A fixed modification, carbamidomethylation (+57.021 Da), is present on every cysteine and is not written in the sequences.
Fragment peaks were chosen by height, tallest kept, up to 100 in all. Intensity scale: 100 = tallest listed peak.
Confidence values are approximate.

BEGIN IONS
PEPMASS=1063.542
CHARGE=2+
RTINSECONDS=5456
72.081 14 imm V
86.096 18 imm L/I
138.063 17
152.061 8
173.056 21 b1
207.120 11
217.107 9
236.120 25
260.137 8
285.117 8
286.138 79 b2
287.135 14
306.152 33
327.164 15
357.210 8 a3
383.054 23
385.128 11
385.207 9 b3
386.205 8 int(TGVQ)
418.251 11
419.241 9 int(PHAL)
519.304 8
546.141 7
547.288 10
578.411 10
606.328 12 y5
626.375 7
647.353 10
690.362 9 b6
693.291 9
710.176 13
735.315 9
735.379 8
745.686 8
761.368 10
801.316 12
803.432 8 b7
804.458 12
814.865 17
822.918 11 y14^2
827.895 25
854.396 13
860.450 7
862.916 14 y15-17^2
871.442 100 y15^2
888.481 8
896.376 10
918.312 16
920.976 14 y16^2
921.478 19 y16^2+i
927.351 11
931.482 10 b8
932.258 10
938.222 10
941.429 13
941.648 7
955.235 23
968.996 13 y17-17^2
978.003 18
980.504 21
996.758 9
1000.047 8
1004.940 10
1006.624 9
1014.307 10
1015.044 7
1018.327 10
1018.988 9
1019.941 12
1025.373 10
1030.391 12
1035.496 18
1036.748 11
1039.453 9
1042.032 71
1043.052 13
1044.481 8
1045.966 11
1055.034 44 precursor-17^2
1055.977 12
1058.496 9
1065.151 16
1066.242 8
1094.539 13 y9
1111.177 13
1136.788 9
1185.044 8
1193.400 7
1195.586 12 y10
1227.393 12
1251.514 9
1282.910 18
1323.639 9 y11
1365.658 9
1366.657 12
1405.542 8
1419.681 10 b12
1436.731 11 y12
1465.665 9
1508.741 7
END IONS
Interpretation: [Carbamyl]-ELVPHALQTSNWTGVQFR
Est. probability: 85%
Mods: carbamylation on the N-terminus; Matched intensity: 33%; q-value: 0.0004; Order taken from the database: H5-A6, S10-W12, G14-R18

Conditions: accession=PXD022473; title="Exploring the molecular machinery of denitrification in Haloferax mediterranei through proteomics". The sample was prepared from Haloferax mediterranei ATCC 33500. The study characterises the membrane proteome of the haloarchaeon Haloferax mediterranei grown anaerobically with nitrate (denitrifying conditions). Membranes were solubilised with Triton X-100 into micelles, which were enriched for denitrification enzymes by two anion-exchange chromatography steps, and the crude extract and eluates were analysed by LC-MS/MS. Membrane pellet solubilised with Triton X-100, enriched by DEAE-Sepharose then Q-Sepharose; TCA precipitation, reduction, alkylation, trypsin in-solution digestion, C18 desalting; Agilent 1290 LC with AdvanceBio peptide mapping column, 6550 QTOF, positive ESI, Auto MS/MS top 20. Sample details: strain: R-4 (ATCC 33500); material: membrane fraction (detergent micelles); genotype: wild type; treatment: anaerobic with 50 mM nitrate (denitrifying); time: 6 days anaerobic incubation; medium: 20% salt water with 0.5% yeast extract; extract: Triton X-100 solubilised membrane proteins; method: reversed-phase peptide LC, positive ESI QTOF, Auto MS/MS. Proteolysis: trypsin. Ion dissociation was performed by CID.